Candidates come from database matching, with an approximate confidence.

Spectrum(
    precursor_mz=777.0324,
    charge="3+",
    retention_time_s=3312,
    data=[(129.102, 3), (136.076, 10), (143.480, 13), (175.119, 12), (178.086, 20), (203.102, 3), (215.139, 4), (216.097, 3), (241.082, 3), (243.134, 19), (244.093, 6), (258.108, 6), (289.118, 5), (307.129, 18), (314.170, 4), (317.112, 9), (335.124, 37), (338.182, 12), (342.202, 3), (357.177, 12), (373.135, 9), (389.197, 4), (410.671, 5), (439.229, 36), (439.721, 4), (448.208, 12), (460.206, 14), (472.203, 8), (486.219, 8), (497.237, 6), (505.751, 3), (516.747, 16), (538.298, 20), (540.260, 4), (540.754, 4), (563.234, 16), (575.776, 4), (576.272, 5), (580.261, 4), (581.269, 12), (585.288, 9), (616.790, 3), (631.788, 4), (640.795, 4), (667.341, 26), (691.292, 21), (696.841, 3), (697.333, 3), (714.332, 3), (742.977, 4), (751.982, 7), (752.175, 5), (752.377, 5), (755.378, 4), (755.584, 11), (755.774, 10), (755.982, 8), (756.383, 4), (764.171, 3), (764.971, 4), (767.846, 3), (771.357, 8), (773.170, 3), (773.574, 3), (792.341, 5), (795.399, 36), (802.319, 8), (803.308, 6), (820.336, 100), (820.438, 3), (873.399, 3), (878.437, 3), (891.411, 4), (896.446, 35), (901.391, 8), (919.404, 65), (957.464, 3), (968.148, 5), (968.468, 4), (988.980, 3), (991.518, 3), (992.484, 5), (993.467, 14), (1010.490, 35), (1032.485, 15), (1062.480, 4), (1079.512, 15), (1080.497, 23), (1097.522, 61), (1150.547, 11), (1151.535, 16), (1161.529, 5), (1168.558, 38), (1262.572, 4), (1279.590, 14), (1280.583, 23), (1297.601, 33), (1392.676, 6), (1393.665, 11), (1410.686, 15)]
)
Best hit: (+42.01)-YELDQEVIEASNTQEVTYR (0.25); something unlisted (0.75)
What each peak is:
175.12: y1
338.18: y2
439.23: y3
538.30: y4
667.34: y5
795.40: y6
896.45: y7
1010.49: y8
505.75: y8++
1097.52: y9
1168.56: y10
1297.60: y11
1410.69: y12
755.38: y13++
335.12: b2
448.21: b3
563.23: b4
691.29: b5
820.34: b6
919.40: b7
1032.49: b8
1161.53: b9
389.20: y6-H2O++
878.44: y7-H2O
439.72: y7-H2O++
992.48: y8-H2O
993.47: y8-NH3
497.24: y8-NH3++
1079.51: y9-H2O
1080.50: y9-NH3
540.26: y9-H2O++
540.75: y9-NH3++
1150.55: y10-H2O
1151.54: y10-NH3
575.78: y10-H2O++
576.27: y10-NH3++
1279.59: y11-H2O
1280.58: y11-NH3
640.80: y11-NH3++
1392.68: y12-H2O
1393.67: y12-NH3
696.84: y12-H2O++
697.33: y12-NH3++
988.98: y17-H2O++
317.11: b2-H2O
802.32: b6-H2O
803.31: b6-NH3
901.39: b7-H2O
178.09: a1
307.13: a2
792.34: a6
891.41: a7
771.36: parent-NH3+++
215.14: int. EL-CO
216.10: int. NT
243.13: int. EL
244.09: int. DQ
258.11: int. QE
314.17: int. IEA
342.20: int. EVI
357.18: int. LDQ
373.14: int. DQE
472.20: int. DQEV
486.22: int. ELDQ
136.08: immonium Y

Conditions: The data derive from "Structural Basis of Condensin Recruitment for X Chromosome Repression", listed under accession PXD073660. Source species: Caenorhabditis elegans. Sample conditions: treatment: BS3 cross-linking; dose: 0.5 mM BS3; extract: in-gel trypsin digest of cross-linked bands. Proteins were cut into peptides with trypsin. Data acquired on Orbitrap Ascend.